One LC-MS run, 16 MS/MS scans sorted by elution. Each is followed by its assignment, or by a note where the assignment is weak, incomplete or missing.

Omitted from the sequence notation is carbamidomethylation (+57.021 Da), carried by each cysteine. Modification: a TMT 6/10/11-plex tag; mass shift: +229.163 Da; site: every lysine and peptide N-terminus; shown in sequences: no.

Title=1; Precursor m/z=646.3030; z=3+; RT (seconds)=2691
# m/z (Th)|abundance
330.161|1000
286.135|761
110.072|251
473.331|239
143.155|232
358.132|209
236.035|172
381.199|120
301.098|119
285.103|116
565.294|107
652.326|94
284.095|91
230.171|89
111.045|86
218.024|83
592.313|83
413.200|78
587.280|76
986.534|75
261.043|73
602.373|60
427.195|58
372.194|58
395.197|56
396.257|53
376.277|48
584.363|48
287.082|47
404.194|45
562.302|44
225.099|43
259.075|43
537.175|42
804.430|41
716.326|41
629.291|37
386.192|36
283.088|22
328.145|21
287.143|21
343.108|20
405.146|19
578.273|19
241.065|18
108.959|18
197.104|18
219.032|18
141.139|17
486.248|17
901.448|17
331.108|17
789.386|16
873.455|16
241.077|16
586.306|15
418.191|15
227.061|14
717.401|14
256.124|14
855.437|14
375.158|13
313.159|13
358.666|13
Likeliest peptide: M(+15.99)HDSHLS(+79.97)SDEPK, 90% or M(+15.99)HDSHLSS(+79.97)DEPK, 10%
Modified residues: oxidation on M1 and phosphorylation on S7
Residues the ladder does not order: M1-D3, L6-S7
Marked peaks under the best match:
m/z 110.072: imm H
m/z 230.171: cleaved tag
m/z 358.666: b4^2+
m/z 376.277: y1
m/z 418.191: b5-H2O^2+
m/z 427.195: b5^2+
m/z 473.331: y2
m/z 562.302: y8-H3PO4^2+
m/z 565.294: b3-CH4SO
m/z 584.363: y3-H2O
m/z 602.373: y3
m/z 629.291: b3
m/z 652.326: b4-CH4SO
m/z 716.326: b4
m/z 717.401: y4
m/z 789.386: b5-CH4SO
m/z 804.430: y5
m/z 873.455: y6-H3PO4
m/z 986.534: y7-H3PO4

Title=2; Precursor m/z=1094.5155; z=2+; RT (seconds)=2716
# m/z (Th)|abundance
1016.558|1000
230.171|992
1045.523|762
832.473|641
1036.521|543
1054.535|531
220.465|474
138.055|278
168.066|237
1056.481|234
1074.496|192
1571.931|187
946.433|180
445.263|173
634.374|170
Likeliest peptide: SQSS(+79.97)DTEQPSPTSGGGK, 40% or SQS(+79.97)SDTEQPSPTSGGGK, 30% or SQSSDT(+79.97)EQPSPTSGGGK, 15%
Marked peaks under the best match:
m/z 230.171: cleaved tag
m/z 445.263: b2
m/z 634.374: y5
m/z 832.473: y7
m/z 946.433: b7-H3PO4
m/z 1016.558: y9
m/z 1045.523: prec-H3PO4^2+
m/z 1074.496: b8-H3PO4

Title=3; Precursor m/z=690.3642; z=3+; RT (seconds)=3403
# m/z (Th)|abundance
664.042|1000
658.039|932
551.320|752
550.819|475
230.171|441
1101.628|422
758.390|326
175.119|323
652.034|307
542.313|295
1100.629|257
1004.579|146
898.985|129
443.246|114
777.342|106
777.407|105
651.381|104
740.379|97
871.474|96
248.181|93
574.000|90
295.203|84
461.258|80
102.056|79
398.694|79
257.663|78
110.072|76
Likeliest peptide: GSSVES(+79.97)LPPTSEGKR, 55% or GSS(+79.97)VESLPPTSEGKR, 20% or GS(+79.97)SVESLPPTSEGKR, 15%
Marked peaks under the best match:
m/z 102.056: imm E
m/z 175.119: y1
m/z 230.171: cleaved tag
m/z 295.203: y3^2+
m/z 443.246: b3-H2O
m/z 461.258: b3
m/z 542.313: b4-H2O
m/z 550.819: y8^2+
m/z 758.390: b6-H3PO4
m/z 871.474: b7-H3PO4
m/z 1100.629: y8

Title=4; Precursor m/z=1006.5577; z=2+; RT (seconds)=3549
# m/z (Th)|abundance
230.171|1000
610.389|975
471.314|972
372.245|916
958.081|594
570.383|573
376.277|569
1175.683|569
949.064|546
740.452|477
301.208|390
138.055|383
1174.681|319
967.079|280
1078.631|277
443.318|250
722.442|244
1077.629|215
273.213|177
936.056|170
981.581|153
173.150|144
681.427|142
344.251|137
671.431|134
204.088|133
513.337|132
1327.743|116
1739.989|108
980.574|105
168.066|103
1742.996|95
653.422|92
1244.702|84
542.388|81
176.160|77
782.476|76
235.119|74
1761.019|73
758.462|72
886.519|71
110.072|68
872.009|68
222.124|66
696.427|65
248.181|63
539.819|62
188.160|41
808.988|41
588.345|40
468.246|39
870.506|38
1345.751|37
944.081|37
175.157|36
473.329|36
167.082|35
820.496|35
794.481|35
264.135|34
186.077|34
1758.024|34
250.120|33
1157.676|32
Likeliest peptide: AAVVTS(+79.97)PPPTTAPHK, 98%
Modified residues: phosphorylation on S6
Residues the ladder does not order: P9-T10
Marked peaks:
m/z 110.072: imm H
m/z 230.171: cleaved tag
m/z 235.119: internal-PH
m/z 273.213: a1
m/z 301.208: b1
m/z 344.251: a2
m/z 372.245: b2
m/z 376.277: y1
m/z 443.318: a3
m/z 468.246: internal-PPTTA
m/z 471.314: b3
m/z 513.337: y2
m/z 542.388: a4
m/z 570.383: b4
m/z 610.389: y3
m/z 653.422: b5-H2O
m/z 671.431: b5
m/z 681.427: y4
m/z 740.452: b6-H3PO4
m/z 782.476: y5
m/z 980.574: y7
m/z 1077.629: y8
m/z 1078.631: y8 M+1
m/z 1174.681: y9

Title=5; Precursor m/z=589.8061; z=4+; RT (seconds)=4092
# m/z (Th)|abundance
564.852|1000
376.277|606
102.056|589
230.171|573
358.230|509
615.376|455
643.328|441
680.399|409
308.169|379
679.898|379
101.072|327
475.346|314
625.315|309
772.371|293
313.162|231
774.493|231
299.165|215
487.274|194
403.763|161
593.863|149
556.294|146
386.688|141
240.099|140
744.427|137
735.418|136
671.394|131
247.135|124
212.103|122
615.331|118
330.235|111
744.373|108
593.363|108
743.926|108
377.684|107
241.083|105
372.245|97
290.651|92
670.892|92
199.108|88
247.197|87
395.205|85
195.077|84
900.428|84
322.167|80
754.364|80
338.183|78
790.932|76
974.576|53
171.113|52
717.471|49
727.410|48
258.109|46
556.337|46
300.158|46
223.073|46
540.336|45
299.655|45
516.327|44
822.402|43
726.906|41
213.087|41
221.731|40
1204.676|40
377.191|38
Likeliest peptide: QES(+79.97)SEQETPTRGELVK, 85% or QESS(+79.97)EQETPTRGELVK, 15%
Modified residues: phosphorylation on S3
Residues the ladder does not order: S3-E5, T10-R11, E13-L14
Marked peaks under the best match:
m/z 101.072: imm Q
m/z 102.056: imm E
m/z 171.113: internal-TP-CO
m/z 199.108: internal-TP
m/z 230.171: cleaved tag
m/z 240.099: internal-EQ-H2O
m/z 258.109: internal-EQ
m/z 300.158: internal-TPT
m/z 330.235: a1
m/z 358.230: b1
m/z 376.277: y1
m/z 475.346: y2
m/z 487.274: b2
m/z 516.327: y7^2+
m/z 556.294: b3-H3PO4
m/z 556.337: y8-NH3^2+
m/z 564.852: y8^2+
m/z 615.376: y9^2+
m/z 643.328: b4-H3PO4
m/z 670.892: y10-H2O^2+
m/z 671.394: y10-H2O^2+ M+1
m/z 679.898: y10^2+
m/z 680.399: y10^2+ M+1
m/z 717.471: y4
m/z 735.418: y11-NH3^2+
m/z 743.926: y11^2+
m/z 744.427: y11^2+ M+1
m/z 772.371: b5-H3PO4
m/z 774.493: y5
m/z 900.428: b6-H3PO4

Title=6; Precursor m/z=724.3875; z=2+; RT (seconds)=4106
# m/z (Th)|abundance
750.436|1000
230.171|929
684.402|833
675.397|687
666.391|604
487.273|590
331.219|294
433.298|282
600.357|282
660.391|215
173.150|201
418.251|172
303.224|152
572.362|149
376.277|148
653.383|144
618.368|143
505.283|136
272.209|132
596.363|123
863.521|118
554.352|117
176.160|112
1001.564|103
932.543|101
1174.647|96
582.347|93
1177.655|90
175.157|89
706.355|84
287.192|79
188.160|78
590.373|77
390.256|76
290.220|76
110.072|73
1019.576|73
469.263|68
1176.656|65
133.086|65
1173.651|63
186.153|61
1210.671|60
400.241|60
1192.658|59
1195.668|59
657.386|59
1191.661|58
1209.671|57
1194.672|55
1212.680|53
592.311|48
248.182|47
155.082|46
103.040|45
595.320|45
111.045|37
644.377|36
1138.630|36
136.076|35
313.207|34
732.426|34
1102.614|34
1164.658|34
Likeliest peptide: TSS(+79.97)LPGYGK, 98%
Modified residues: phosphorylation on S3
Residues the ladder does not order: none
Marked peaks:
m/z 136.076: imm Y
m/z 155.082: internal-PG
m/z 230.171: cleaved tag
m/z 303.224: a1
m/z 331.219: b1
m/z 376.277: y1
m/z 390.256: a2
m/z 400.241: b2-H2O
m/z 418.251: b2
m/z 433.298: y2
m/z 487.273: b3-H3PO4
m/z 596.363: y3
m/z 600.357: b4-H3PO4
m/z 653.383: y4
m/z 675.397: prec-H3PO4^2+
m/z 750.436: y5
m/z 863.521: y6
m/z 932.543: y7-H3PO4
m/z 1019.576: y8-H3PO4

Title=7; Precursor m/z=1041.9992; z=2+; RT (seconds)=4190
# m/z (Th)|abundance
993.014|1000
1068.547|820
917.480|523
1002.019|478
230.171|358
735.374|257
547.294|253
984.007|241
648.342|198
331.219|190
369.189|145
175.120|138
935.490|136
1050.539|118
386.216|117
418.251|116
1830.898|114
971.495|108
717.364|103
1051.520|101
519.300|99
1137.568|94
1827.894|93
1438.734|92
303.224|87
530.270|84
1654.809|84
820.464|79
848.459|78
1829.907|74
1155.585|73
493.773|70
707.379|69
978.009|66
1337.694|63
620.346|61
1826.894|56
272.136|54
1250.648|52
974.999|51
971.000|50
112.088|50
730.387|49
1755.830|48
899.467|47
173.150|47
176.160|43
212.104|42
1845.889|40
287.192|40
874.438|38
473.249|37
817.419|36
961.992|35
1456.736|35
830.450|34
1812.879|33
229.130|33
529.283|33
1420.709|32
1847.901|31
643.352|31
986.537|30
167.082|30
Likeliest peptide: TSETSIS(+79.97)PPGSSIGSPNR, 99%
Modified residues: phosphorylation on S7
Residues the ladder does not order: P16-N17
Marked peaks:
m/z 112.088: imm R-NH3
m/z 175.120: y1
m/z 212.104: internal-PN
m/z 230.171: cleaved tag
m/z 272.136: y2-NH3
m/z 303.224: a1
m/z 331.219: b1
m/z 369.189: y3-NH3
m/z 386.216: y3
m/z 418.251: b2
m/z 473.249: y4
m/z 519.300: a3
m/z 529.283: b3-H2O
m/z 530.270: y5
m/z 547.294: b3
m/z 620.346: a4
m/z 643.352: y6
m/z 648.342: b4
m/z 707.379: a5
m/z 717.364: b5-H2O
m/z 730.387: y7
m/z 735.374: b5
m/z 817.419: y8
m/z 820.464: a6
m/z 830.450: b6-H2O
m/z 848.459: b6
m/z 874.438: y9
m/z 917.480: b7-H3PO4
m/z 971.495: y10
m/z 993.014: prec-H3PO4^2+
m/z 1050.539: y11-H2O
m/z 1051.520: y11-NH3
m/z 1068.547: y11
m/z 1137.568: y12-H3PO4
m/z 1250.648: y13-H3PO4
m/z 1337.694: y14-H3PO4
m/z 1438.734: y15-H3PO4
m/z 1654.809: y17-H3PO4

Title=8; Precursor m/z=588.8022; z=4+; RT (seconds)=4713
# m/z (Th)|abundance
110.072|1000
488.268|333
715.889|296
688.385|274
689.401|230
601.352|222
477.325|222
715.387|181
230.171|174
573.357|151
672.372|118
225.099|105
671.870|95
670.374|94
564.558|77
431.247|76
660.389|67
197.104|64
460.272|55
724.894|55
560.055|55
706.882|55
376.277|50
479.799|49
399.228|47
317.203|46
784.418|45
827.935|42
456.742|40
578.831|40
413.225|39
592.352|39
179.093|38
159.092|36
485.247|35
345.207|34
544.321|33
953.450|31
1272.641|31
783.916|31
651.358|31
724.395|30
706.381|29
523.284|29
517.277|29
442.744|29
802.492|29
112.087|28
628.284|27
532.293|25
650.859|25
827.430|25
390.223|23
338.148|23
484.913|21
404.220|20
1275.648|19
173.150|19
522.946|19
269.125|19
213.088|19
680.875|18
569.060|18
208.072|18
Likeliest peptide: SNGLSHSWS(+79.97)ERIPDTK, 98%
Modified residues: phosphorylation on S9
Residues the ladder does not order: W8-S9
Marked peaks:
m/z 110.072: imm H
m/z 112.087: imm R-NH3
m/z 159.092: imm W
m/z 197.104: internal-SH-CO
m/z 213.088: internal-PD
m/z 225.099: internal-SH
m/z 230.171: cleaved tag
m/z 317.203: b1
m/z 345.207: y4^2+
m/z 376.277: y1
m/z 404.220: b6-H2O^2+
m/z 413.225: b6^2+
m/z 431.247: b2
m/z 456.742: b7^2+
m/z 460.272: a3
m/z 477.325: y2
m/z 479.799: y6^2+
m/z 488.268: b3
m/z 544.321: y7^2+
m/z 573.357: a4
m/z 578.831: y8-H3PO4^2+
m/z 592.352: y3
m/z 601.352: b4
m/z 660.389: a5
m/z 670.374: b5-H2O
m/z 671.870: y9-H3PO4^2+
m/z 672.372: y9-H3PO4^2+ M+1
m/z 688.385: b5
m/z 689.401: y4
m/z 715.387: y10-H3PO4^2+
m/z 715.889: y10-H3PO4^2+ M+1
m/z 783.916: y11-H3PO4^2+
m/z 784.418: y11-H3PO4^2+ M+1
m/z 802.492: y5
m/z 827.430: y12-H3PO4^2+
m/z 827.935: y12-H3PO4^2+ M+1

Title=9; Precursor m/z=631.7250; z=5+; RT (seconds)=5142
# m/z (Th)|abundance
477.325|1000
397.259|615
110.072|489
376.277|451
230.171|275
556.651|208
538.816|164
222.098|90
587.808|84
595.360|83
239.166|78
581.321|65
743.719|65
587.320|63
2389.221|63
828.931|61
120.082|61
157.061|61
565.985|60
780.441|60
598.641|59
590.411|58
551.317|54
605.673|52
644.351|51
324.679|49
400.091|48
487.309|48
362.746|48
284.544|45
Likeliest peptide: KHS(+79.97)PGEITGPGGHFM(+15.99)TSDSSLTK, 90%
Modified residues: phosphorylation on S3 and oxidation on M15
Residues the ladder does not order: K1-H2, S3-E6, T8-G12, F14-S20
Marked peaks:
m/z 110.072: imm H
m/z 120.082: imm F
m/z 230.171: cleaved tag
m/z 239.166: y2^2+
m/z 362.746: b2^2+
m/z 376.277: y1
m/z 397.259: b3-H3PO4^2+
m/z 477.325: y2
m/z 538.816: b6-H3PO4^2+
m/z 587.808: b6^2+
m/z 590.411: y3
m/z 595.360: b7-H3PO4^2+
m/z 598.641: b13^3+
m/z 644.351: b7^2+
m/z 828.931: b12^2+

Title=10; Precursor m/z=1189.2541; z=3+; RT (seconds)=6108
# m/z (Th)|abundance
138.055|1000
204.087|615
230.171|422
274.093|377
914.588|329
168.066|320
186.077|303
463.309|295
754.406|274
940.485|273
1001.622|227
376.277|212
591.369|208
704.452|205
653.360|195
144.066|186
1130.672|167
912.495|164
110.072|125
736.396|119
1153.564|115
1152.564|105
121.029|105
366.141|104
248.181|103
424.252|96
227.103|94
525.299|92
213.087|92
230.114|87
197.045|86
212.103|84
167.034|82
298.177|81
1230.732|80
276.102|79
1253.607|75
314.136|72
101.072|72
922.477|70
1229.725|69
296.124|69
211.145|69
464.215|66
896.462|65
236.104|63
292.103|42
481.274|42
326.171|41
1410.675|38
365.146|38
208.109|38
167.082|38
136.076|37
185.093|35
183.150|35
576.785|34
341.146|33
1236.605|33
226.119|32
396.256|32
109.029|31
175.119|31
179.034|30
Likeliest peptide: GHTQTWPDTSS(+79.97)PEVM(+15.99)QTQVESPLLQSK, 65% or GHTQTWPDTS(+79.97)SPEVM(+15.99)QTQVESPLLQSK, 20% or GHTQTWPDTSSPEVM(+15.99)QT(+79.97)QVESPLLQSK, 15%
Marked peaks under the best match:
m/z 101.072: imm Q
m/z 110.072: imm H
m/z 230.171: cleaved tag
m/z 296.124: internal-PDT-H2O
m/z 298.177: internal-SPL
m/z 314.136: internal-PDT
m/z 326.171: internal-PEV
m/z 376.277: y1
m/z 396.256: a2
m/z 424.252: b2
m/z 463.309: y2
m/z 525.299: b3
m/z 576.785: b8^2+
m/z 591.369: y3
m/z 653.360: b4
m/z 704.452: y4
m/z 736.396: b5-H2O
m/z 754.406: b5
m/z 912.495: a6
m/z 914.588: y6
m/z 922.477: b6-H2O
m/z 940.485: b6
m/z 1001.622: y7
m/z 1130.672: y8
m/z 1152.564: b8
m/z 1153.564: b8 M+1
m/z 1229.725: y9
m/z 1230.732: y9 M+1
m/z 1253.607: b9

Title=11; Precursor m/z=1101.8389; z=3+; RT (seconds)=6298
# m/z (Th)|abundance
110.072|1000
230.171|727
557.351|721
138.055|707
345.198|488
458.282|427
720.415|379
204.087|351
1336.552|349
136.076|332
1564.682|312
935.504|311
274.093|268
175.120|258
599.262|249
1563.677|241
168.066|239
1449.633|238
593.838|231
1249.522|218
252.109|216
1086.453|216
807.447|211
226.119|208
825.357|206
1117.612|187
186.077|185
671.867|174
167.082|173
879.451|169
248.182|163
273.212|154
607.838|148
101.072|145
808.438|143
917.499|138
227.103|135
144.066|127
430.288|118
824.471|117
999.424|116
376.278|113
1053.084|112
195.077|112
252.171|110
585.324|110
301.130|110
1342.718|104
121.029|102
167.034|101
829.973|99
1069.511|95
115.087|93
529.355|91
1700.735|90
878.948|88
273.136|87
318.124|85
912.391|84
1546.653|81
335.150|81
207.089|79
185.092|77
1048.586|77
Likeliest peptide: DLVYSQLS(+79.97)PQYHNLSYSSSPEYTCR, 99%
Modified residues: phosphorylation on S8
Residues the ladder does not order: S8-Y11, P20-E21, Y22-T23
Marked peaks:
m/z 101.072: imm Q
m/z 110.072: imm H
m/z 136.076: imm Y
m/z 167.082: internal-SP-H2O
m/z 175.120: y1
m/z 185.092: internal-SP
m/z 226.119: internal-PQ
m/z 227.103: internal-PE
m/z 230.171: cleaved tag
m/z 252.109: internal-HN
m/z 273.136: internal-YH-CO
m/z 301.130: internal-YH
m/z 318.124: y2-NH3
m/z 335.150: y2
m/z 345.198: b1
m/z 430.288: a2
m/z 458.282: b2
m/z 529.355: a3
m/z 557.351: b3
m/z 599.262: y4
m/z 720.415: b4
m/z 807.447: b5
m/z 825.357: y6
m/z 878.948: b13-H3PO4^2+
m/z 879.451: b13-H3PO4^2+ M+1
m/z 912.391: y7
m/z 917.499: b6-H2O
m/z 935.504: b6
m/z 999.424: y8
m/z 1048.586: b7
m/z 1086.453: y9
m/z 1117.612: b8-H3PO4
m/z 1249.522: y10
m/z 1336.552: y11
m/z 1342.718: b10-H3PO4
m/z 1449.633: y12
m/z 1546.653: y13-NH3
m/z 1563.677: y13
m/z 1564.682: y13 M+1
m/z 1700.735: y14

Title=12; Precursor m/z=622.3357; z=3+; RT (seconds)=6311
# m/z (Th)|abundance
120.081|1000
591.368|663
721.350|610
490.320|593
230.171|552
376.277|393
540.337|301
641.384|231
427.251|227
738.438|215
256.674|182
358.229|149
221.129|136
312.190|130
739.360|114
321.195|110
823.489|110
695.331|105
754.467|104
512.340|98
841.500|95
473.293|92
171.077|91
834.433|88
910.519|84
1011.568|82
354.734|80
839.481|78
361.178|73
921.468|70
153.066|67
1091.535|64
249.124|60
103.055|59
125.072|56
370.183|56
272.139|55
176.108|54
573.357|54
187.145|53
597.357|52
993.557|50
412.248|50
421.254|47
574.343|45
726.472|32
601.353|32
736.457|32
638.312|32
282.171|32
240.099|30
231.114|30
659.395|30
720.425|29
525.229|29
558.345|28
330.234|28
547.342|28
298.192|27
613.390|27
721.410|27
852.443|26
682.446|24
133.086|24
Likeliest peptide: QS(+79.97)LTLSSTFTNK, 99%
Modified residues: phosphorylation on S2
Residues the ladder does not order: none
Marked peaks:
m/z 120.081: imm F
m/z 221.129: internal-TF-CO
m/z 230.171: cleaved tag
m/z 231.114: internal-TF-H2O
m/z 249.124: internal-TF
m/z 330.234: a1
m/z 358.229: b1
m/z 376.277: y1
m/z 427.251: b2-H3PO4
m/z 473.293: y2-NH3
m/z 490.320: y2
m/z 525.229: b2
m/z 540.337: b3-H3PO4
m/z 573.357: y3-H2O
m/z 574.343: y3-NH3
m/z 591.368: y3
m/z 638.312: b3
m/z 641.384: b4-H3PO4
m/z 720.425: y4-H2O
m/z 721.350: b4-H2O
m/z 721.410: y4-NH3
m/z 738.438: y4
m/z 739.360: b4
m/z 754.467: b5-H3PO4
m/z 834.433: b5-H2O
m/z 839.481: y5
m/z 841.500: b6-H3PO4
m/z 852.443: b5
m/z 921.468: b6-H2O

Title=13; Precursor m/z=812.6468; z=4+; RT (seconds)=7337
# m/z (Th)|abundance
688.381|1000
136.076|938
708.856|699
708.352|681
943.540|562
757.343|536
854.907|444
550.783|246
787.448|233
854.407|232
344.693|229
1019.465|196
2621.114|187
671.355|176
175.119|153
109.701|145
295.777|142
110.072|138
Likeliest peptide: SQRIS(+79.97)DSDISDYEVDDGIGVVPPVGYR, 35% or SQRISDS(+79.97)DISDYEVDDGIGVVPPVGYR, 30% or S(+79.97)QRISDSDISDYEVDDGIGVVPPVGYR, 25%
Marked peaks under the best match:
m/z 136.076: imm Y
m/z 175.119: y1
m/z 344.693: y6^2+
m/z 550.783: b8-H3PO4^2+
m/z 671.355: y6-NH3
m/z 688.381: y6
m/z 708.352: b11-H3PO4^2+
m/z 708.856: b11-H3PO4^2+ M+1
m/z 757.343: b11^2+
m/z 787.448: y7
m/z 854.407: b13-H3PO4^2+
m/z 854.907: b13-H3PO4^2+ M+1
m/z 943.540: y9

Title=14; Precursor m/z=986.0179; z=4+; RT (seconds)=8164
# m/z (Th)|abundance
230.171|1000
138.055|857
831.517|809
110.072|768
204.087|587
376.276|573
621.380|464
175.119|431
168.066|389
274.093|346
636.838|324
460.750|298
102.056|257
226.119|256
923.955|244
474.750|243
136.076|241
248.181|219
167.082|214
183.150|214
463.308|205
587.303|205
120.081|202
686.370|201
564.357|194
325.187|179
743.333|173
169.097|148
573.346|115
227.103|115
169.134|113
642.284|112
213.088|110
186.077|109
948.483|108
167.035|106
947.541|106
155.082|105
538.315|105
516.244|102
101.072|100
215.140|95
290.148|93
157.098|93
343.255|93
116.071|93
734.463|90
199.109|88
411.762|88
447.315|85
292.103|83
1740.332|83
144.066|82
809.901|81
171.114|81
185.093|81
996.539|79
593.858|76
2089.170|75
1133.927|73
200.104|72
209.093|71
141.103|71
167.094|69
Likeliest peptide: RAS(+79.97)AGPVPGAVVIAEGLHPSLPS(+79.97)PTGNSTPLGTSK, 35% or RAS(+79.97)AGPVPGAVVIAEGLHPSLPSPTGNST(+79.97)PLGTSK, 25% or RAS(+79.97)AGPVPGAVVIAEGLHPS(+79.97)LPSPTGNSTPLGTSK, 10% or RAS(+79.97)AGPVPGAVVIAEGLHPSLPSPTGNS(+79.97)TPLGTSK, 10%
Marked peaks under the best match:
m/z 102.056: imm E
m/z 110.072: imm H
m/z 226.119: internal-AGP
m/z 230.171: cleaved tag
m/z 325.187: internal-AGPV
m/z 376.276: y1
m/z 463.308: y2
m/z 474.750: b7^2+
m/z 538.315: b10-H3PO4^2+
m/z 564.357: y3
m/z 587.303: b10^2+
m/z 621.380: y4
m/z 636.838: b11^2+
m/z 686.370: b12^2+
m/z 734.463: y5
m/z 831.517: y6
m/z 947.541: b18-H3PO4^2+
m/z 948.483: b7
m/z 996.539: b18^2+

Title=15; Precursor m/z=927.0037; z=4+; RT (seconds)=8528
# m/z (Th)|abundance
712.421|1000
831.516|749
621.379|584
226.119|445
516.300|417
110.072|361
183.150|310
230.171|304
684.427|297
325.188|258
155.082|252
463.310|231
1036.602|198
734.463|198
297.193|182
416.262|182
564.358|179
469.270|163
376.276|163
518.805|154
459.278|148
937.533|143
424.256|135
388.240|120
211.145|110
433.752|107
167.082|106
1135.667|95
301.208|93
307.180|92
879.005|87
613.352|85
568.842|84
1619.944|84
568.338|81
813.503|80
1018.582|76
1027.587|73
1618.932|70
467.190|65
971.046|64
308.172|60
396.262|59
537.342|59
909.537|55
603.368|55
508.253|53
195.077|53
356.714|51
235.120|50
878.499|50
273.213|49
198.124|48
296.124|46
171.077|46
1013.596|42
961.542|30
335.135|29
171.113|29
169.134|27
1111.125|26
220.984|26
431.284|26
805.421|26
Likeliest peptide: ASAGPVPGAVVIAEGLHPS(+79.97)LPSPTGNSTPLGTSK, 30% or ASAGPVPGAVVIAEGLHPSLPS(+79.97)PTGNSTPLGTSK, 30% or ASAGPVPGAVVIAEGLHPSLPSPTGNST(+79.97)PLGTSK, 20% or ASAGPVPGAVVIAEGLHPSLPSPTGNS(+79.97)TPLGTSK, 10%
Marked peaks under the best match:
m/z 110.072: imm H
m/z 155.082: internal-GP
m/z 171.113: internal-AV
m/z 183.150: internal-LP-CO
m/z 211.145: internal-LP
m/z 226.119: internal-AGP
m/z 230.171: cleaved tag
m/z 235.120: internal-HP
m/z 273.213: a1
m/z 301.208: b1
m/z 308.172: internal-GLH
m/z 325.188: internal-AGPV
m/z 376.276: y1
m/z 388.240: b2
m/z 416.262: y6^2+
m/z 424.256: internal-PGAVV
m/z 431.284: a3
m/z 459.278: b3
m/z 463.310: y2
m/z 516.300: b4
m/z 537.342: internal-PGAVVI
m/z 564.358: y3
m/z 603.368: y4-H2O
m/z 613.352: b5
m/z 621.379: y4
m/z 684.427: a6
m/z 712.421: b6
m/z 734.463: y5
m/z 813.503: y6-H2O
m/z 831.516: y6
m/z 878.499: b17^2+
m/z 879.005: b17^2+ M+1
m/z 909.537: a9
m/z 937.533: b9
m/z 961.542: b19-H3PO4^2+
m/z 1018.582: b10-H2O
m/z 1036.602: b10
m/z 1135.667: b11
m/z 1618.932: b16
m/z 1619.944: b16 M+1

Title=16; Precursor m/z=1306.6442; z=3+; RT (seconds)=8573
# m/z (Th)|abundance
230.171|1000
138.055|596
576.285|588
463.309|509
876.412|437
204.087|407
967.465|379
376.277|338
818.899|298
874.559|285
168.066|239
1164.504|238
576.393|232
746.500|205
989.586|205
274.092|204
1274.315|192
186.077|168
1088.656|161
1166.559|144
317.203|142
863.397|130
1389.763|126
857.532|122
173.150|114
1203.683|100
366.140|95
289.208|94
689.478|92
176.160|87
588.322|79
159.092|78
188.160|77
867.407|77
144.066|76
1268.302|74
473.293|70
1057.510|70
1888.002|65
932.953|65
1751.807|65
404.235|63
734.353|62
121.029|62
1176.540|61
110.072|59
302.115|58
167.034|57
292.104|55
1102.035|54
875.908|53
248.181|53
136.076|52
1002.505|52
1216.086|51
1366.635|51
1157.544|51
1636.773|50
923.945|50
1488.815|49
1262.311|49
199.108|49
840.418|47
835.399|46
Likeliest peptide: SSGDGTEWDKDDLS(+79.97)PTAEVWDVDQGLISK, 98%
Modified residues: phosphorylation on S14
Residues the ladder does not order: G3-D4, G5-T6, W8-D9, K10-D11, S14-V19
Marked peaks:
m/z 159.092: imm W
m/z 199.108: internal-PT
m/z 230.171: cleaved tag
m/z 289.208: a1
m/z 302.115: internal-WD
m/z 317.203: b1
m/z 376.277: y1
m/z 404.235: b2
m/z 463.309: y2
m/z 473.293: internal-DK
m/z 576.285: b4
m/z 576.393: y3
m/z 588.322: internal-DKD
m/z 689.478: y4
m/z 734.353: b6
m/z 746.500: y5
m/z 818.899: b11^2+
m/z 835.399: a7
m/z 857.532: y6-NH3
m/z 863.397: b7
m/z 867.407: b12-H2O^2+
m/z 874.559: y6
m/z 876.412: b12^2+
m/z 923.945: b13-H2O^2+
m/z 932.953: b13^2+
m/z 967.465: b14-H3PO4^2+
m/z 989.586: y7
m/z 1088.656: y8
m/z 1102.035: b17-H3PO4^2+
m/z 1164.504: b9
m/z 1166.559: b18-H3PO4^2+
m/z 1203.683: y9
m/z 1216.086: b19-H3PO4^2+
m/z 1366.635: b21-H3PO4^2+
m/z 1389.763: y10
m/z 1751.807: b12

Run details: organism=Mus musculus. Urea lysis, trypsin digestion, TMT 6/10-plex labelling, pTyr IP plus IMAC, pSer/pThr motif IP, high-pH fractionation, Fe-NTA; nanoLC-MS/MS on Q Exactive Plus/HF-X Orbitrap, HCD. Experimental condition: method: TMT labelled, phosphopeptide enrichment, LC-MS/MS. The protein sample was treated with trypsin for digestion. Fragmentation was done with HCD.